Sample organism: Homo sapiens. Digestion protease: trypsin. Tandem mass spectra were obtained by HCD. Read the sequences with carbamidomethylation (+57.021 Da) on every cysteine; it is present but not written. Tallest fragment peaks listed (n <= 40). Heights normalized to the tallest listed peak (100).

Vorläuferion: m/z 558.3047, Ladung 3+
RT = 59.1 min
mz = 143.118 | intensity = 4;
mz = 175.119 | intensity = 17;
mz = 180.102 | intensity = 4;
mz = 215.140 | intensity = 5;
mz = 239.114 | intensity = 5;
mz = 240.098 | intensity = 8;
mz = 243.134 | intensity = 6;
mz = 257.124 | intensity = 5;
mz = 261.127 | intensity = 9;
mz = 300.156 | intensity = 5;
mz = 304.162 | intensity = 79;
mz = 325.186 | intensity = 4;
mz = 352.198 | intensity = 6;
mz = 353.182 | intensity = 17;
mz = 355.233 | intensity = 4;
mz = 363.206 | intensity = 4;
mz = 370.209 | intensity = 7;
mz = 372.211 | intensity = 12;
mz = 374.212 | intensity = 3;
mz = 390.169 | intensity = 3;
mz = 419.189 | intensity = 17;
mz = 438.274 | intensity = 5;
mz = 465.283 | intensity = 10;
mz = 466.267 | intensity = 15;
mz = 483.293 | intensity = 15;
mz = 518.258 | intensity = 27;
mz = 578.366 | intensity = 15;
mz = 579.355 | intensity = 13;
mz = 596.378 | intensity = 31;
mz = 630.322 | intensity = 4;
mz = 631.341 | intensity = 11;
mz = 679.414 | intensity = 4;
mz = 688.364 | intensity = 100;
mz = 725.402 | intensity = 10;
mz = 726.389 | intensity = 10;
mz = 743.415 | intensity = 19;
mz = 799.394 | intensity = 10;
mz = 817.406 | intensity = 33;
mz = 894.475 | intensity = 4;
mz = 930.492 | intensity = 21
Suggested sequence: QQLLLM[+15.9949]LEGLVDER (prob. 99%)
Modified residues: oxidation on M6
Chemical formula: C72H125N19O24S
Monoisotopic mass: 1671.8866 Da
Matched intensity: 93%
Backbone bonds with an ion: 12 of 13
Source protein: Myomegalin (PDE4DIP, Q5VU43)
Location: 857-870
Species: Homo sapiens
Neutral mass: 1671.892 Da
Annotation: 175.119 = y1 | 304.162 = y2 | 419.189 = y3 | 518.258 = y4 | 631.341 = y5 | 688.364 = y6 | 817.406 = y7 | 930.492 = y8 | 257.124 = b2 | 370.209 = b3 | 483.293 = b4 | 596.378 = b5 | 743.415 = b6 | 799.394 = y7-H2O | 239.114 = b2-H2O | 240.098 = b2-NH3 | 352.198 = b3-H2O | 353.182 = b3-NH3 | 465.283 = b4-H2O | 466.267 = b4-NH3 | 578.366 = b5-H2O | 579.355 = b5-NH3 | 679.414 = b6-CH4SO | 725.402 = b6-H2O | 726.389 = b6-NH3 | 215.140 = int. LE-CO | 243.134 = int. LE | 261.127 = int. LM[+15.9949] | 300.156 = int. LEG | 355.233 = int. QLL | 374.212 = int. LLM[+15.9949] | 390.169 = int. M[+15.9949]LE